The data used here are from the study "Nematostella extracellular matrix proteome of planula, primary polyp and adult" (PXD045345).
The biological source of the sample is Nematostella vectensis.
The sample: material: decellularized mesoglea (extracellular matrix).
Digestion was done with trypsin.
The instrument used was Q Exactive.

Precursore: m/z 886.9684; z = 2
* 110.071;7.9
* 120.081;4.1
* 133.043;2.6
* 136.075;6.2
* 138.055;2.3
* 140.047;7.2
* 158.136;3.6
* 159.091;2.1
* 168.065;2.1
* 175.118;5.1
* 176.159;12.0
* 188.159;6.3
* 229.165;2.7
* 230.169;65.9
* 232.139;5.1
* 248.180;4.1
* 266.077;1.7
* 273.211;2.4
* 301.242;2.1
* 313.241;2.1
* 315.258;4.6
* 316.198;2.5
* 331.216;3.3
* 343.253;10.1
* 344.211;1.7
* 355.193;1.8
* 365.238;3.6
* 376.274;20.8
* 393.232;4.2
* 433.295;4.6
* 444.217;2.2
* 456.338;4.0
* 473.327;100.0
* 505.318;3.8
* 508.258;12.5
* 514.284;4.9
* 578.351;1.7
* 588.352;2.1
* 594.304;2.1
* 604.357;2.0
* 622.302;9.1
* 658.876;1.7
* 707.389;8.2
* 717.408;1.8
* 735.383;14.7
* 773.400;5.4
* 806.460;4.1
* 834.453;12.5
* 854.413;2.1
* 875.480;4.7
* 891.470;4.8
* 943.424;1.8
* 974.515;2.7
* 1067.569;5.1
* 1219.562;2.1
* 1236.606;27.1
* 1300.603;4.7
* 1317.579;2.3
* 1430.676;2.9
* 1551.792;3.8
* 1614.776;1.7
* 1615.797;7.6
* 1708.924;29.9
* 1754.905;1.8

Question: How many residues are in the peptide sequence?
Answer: Number of residues: 11.

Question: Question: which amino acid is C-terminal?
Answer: Lysine, i.e. K.

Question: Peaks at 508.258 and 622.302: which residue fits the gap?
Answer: Gap 114.044: asparagine (N), residue mass 114.043.

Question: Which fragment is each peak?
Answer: Imm-F (120.081); Imm-Y (136.075); intact tag (230.169); a1 (365.238); y1 (376.274); b1 (393.232); y2 (473.327); b2 (508.258); y3 (588.352); a3 (594.304); b3 (622.302); a4 (707.389); y4-H2O (717.408); b4 (735.383); a5 (806.460); b5 (834.453); y6-CH4SO (875.480); b6 (891.470); b7-CH4SO (974.515); b9-CH4SO (1236.606); b9 (1300.603)

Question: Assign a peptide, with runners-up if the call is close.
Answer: (+229.16)-YDNLVGM(+15.99)FDPK(+229.16)
ID confidence: 99%

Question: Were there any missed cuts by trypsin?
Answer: No missed sites.